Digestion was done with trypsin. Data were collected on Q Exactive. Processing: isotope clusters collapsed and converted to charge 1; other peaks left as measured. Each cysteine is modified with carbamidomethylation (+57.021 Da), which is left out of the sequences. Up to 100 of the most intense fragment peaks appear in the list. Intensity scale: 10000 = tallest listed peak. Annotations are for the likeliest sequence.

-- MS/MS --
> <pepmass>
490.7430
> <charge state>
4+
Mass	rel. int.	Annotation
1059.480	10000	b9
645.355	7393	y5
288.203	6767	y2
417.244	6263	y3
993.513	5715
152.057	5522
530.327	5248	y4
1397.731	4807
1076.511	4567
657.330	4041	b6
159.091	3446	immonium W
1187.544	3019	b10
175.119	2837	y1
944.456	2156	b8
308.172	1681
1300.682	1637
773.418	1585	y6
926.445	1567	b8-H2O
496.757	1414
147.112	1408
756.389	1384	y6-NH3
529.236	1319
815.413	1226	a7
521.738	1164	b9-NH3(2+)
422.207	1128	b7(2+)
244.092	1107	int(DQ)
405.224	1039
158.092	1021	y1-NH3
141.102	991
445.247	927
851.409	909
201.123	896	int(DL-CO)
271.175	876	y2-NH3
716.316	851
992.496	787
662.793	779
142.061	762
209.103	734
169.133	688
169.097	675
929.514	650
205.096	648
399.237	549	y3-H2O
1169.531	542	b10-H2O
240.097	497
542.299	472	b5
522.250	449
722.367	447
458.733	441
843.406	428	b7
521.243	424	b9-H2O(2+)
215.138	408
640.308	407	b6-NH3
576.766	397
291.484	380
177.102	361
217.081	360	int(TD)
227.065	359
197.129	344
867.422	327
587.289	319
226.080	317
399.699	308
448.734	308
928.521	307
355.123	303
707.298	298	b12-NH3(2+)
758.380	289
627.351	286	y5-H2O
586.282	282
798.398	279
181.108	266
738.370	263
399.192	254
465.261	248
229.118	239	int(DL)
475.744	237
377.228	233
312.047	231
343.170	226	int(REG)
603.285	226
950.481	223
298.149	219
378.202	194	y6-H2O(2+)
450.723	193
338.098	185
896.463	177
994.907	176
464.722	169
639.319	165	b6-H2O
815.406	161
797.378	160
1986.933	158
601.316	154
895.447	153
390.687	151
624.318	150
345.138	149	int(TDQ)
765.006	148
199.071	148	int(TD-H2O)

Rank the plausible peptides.
KREGADWTDQQDLELR
ID confidence: 99%

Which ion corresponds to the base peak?
The signal at m/z 1059.480 corresponds to b9, namely the first 9 residues (KREGADWTD), charge 1+.

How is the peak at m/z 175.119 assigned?
m/z 175.119 is assigned as y1, that is, the last residue (R), charge 1+.

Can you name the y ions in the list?
y1, y2, y3, y4, y5 and y6.